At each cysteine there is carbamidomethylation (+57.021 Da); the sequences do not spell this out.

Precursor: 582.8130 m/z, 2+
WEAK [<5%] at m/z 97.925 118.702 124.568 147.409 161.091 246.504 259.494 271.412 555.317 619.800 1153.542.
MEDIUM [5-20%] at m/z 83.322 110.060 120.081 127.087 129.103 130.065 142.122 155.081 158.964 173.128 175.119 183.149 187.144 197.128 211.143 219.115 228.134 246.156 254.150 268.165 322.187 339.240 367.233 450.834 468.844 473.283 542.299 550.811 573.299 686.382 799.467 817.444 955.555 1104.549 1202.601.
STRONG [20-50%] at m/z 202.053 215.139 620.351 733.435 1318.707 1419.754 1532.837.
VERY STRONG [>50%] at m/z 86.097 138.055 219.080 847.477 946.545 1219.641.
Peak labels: [(175.119, "y1"), (246.156, "y2"), (473.283, "y4"), (620.351, "y5"), (733.435, "y6"), (847.477, "y7"), (946.545, "y8"), (219.080, "b2"), (155.081, "b2-64"), (254.150, "b3-64"), (550.811, "prec-64^2+"), (228.134, "NL internal"), (86.097, "imm(L/I)"), (120.081, "imm(F)")]
Peptide call: AM(ox)VNLFNLAR
Est. probability: 99%
Modifications: oxidation on M2
Molecular formula: C51H85N15O14S
Monoisotopic mass: 1163.6121 Da
Mass error: -0.6 ppm
Explained intensity: 44%
Bonds covered: 7 of 9
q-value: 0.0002
Organism: Candidatus Nitrosocaldus
Residues the ladder does not order: A1-M2, N7-L8

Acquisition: Sample: Candidatus Nitrosocaldus cavascurensis. The sample: material: cell membrane fraction; medium: freshwater medium with 1 mM ammonium chloride and 1 mM pyruvate; setting: bioreactor batch culture at 68 °C, pH 7.0; extract: n-dodecyl-beta-D-maltoside solubilized membrane proteins, blue-native PAGE gel bands. The sample was digested using trypsin. MS instrument: Q Exactive HF. The software merged each recognised isotope cluster into one peak at charge 1.